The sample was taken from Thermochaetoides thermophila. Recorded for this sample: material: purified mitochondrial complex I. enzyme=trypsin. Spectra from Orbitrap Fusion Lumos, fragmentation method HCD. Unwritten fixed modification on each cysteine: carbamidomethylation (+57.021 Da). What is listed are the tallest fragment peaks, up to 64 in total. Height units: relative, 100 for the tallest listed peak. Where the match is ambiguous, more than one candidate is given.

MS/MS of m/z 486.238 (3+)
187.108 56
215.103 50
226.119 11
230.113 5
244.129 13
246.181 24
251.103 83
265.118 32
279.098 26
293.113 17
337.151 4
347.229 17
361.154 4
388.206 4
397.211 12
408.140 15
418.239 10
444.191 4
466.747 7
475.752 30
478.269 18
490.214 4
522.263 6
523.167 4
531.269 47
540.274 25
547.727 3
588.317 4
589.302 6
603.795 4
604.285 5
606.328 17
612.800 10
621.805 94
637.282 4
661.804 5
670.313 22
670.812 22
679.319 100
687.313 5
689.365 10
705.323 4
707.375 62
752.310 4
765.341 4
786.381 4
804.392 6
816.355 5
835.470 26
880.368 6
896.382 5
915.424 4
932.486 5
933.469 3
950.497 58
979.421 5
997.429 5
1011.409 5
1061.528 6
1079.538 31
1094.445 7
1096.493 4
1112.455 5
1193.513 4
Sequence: VDYEDKTQMTVK (very high, 99%)
Mods: none; Neutral mass: 1455.692 Da; Order not fixed by the main ion series: V11-K12
Peak identities: 246.18 = y2; 347.23 = y3; 478.27 = y4; 606.33 = y5; 707.38 = y6; 835.47 = y7; 418.24 = y7^2; 950.50 = y8; 475.75 = y8^2; 1079.54 = y9; 540.27 = y9^2; 621.81 = y10^2; 679.32 = y11^2; 215.10 = b2; 588.32 = y5-H2O; 589.30 = y5-NH3; 689.37 = y6-H2O; 932.49 = y8-H2O; 933.47 = y8-NH3; 466.75 = y8-H2O^2; 1061.53 = y9-H2O; 531.27 = y9-H2O^2; 612.80 = y10-H2O^2; 670.31 = y11-H2O^2; 670.81 = y11-NH3^2; 1193.51 = b10-H2O; 187.11 = a2; 230.11 = int. TQ; 244.13 = int. DK; 251.10 = int. DY-CO; 265.12 = int. YE-CO; 279.10 = int. DY; 293.11 = int. YE; 361.15 = int. TQM; 408.14 = int. DYE; 523.17 = int. DYED